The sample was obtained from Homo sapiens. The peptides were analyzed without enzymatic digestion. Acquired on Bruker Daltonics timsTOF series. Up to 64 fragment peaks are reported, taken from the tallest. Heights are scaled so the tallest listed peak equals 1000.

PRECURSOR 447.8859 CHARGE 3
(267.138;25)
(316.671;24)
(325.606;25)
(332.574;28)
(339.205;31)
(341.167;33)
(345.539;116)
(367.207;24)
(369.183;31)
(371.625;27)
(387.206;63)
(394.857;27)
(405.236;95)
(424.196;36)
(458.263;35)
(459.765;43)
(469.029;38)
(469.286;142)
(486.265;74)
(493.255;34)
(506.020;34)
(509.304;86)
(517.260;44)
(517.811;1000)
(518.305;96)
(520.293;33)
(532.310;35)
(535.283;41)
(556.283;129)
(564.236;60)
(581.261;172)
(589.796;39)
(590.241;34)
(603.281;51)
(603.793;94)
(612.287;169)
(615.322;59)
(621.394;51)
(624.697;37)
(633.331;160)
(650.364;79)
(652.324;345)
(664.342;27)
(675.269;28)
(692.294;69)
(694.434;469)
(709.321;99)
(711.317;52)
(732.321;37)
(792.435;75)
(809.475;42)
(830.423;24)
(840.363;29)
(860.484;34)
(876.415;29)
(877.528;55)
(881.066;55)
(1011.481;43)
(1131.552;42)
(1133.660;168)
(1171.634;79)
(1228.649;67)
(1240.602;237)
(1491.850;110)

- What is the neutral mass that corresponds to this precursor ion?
  Neutral mass: 1340.636 Da; formula: (m/z − 1.00728) × 3.

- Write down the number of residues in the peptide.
  It contains 10 residues.

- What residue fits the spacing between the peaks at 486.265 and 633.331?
  The observed gap, 147.066, agrees with the residue mass of phenylalanine (F), 147.068.

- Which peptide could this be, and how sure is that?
  TERVFQDRQY, 0.99

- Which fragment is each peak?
  369.183 (b3-H2O) | 458.263 (a4) | 486.265 (b4) | 556.283 (y8²⁺) | 564.236 (y4-NH3) | 581.261 (y4) | 612.287 (y9-NH3²⁺) | 615.322 (b5-H2O) | 633.331 (b5) | 692.294 (y5-NH3) | 709.321 (y5) | 876.415 (b7) | 1240.602 (y9)

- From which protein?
  Cullin-4A (CUL4A, Q13619), residues 685 to 694 (other genes whose proteins hold it: 1).

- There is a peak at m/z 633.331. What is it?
  m/z 633.331 is identified as b5, representing the first 5 residues (TERVF), charge 1+.